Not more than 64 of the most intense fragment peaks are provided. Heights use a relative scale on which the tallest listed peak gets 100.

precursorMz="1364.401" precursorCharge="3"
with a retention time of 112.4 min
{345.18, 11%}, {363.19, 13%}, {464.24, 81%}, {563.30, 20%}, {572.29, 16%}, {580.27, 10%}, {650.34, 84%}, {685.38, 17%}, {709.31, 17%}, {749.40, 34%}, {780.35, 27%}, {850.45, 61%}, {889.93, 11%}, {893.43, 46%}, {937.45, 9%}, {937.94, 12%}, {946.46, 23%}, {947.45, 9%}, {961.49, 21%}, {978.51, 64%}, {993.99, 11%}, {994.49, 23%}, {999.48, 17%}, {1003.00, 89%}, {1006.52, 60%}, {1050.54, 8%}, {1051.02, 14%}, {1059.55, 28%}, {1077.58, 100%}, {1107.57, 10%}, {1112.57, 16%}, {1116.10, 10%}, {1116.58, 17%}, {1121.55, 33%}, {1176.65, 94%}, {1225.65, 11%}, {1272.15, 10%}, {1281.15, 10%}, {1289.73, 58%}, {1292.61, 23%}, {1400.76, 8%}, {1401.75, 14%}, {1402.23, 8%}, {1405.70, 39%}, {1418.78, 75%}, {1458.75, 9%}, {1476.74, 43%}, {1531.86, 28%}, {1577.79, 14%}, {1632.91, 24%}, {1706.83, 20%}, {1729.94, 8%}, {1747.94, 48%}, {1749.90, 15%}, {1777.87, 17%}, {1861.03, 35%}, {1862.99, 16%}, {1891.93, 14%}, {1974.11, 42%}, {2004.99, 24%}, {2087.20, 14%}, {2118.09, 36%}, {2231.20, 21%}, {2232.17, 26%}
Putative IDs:
- AEIEHEALIDGNLATEANLIILDTLEIVVQTVSVTESK	high, 99%
Mods: none
Chemical formula: C179H300N44O64
Share of listed intensity explained: 88%
Cleavages seen: 30 of 37
From protein: Dedicator of cytokinesis protein 7 (DOCK7, Q96N67)
Stretches of unproven order: A1-H5, G11-N12, E36-K38
Peak labels: 345.18 y3-H2O, 363.19 y3, 464.24 y4, 563.30 y5, 580.27 b5, 650.34 y6, 709.31 b6, 749.40 y7, 780.35 b7, 850.45 y8, 893.43 b8, 937.45 b18-H2O²⁺, 937.94 b18-NH3²⁺, 946.46 b18²⁺, 961.49 y9-NH3, 978.51 y9, 993.99 b19-H2O²⁺, 994.49 b19-NH3²⁺, 1003.00 b19²⁺, 1006.52 b9, 1050.54 b20-H2O²⁺, 1051.02 b20-NH3²⁺, 1059.55 b20²⁺, 1077.58 y10, 1107.57 b21-NH3²⁺, 1116.10 b21²⁺, 1121.55 b10, 1176.65 y11, 1272.15 b24-NH3²⁺, 1289.73 y12, 1292.61 b12, 1400.76 y13-H2O, 1405.70 b13, 1418.78 y13, 1458.75 b14-H2O, 1476.74 b14, 1531.86 y14, 1577.79 b15, 1632.91 y15, 1706.83 b16, 1729.94 y16-H2O, 1747.94 y16, 1777.87 b17, 1861.03 y17, 1891.93 b18, 1974.11 y18, 2004.99 b19, 2087.20 y19, 2118.09 b20

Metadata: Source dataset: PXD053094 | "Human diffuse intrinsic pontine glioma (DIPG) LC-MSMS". Material from Homo sapiens was analysed. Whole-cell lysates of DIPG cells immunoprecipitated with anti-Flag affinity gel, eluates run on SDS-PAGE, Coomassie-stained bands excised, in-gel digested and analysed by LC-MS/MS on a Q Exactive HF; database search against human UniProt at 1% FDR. Sample details: material: anti-Flag immunoprecipitate from whole-cell lysate; extract: Flag affinity pull-down, SDS-PAGE gel bands. Proteolysis: trypsin. For these measurements the instrument was Q Exactive HF and fragmentation was done by HCD.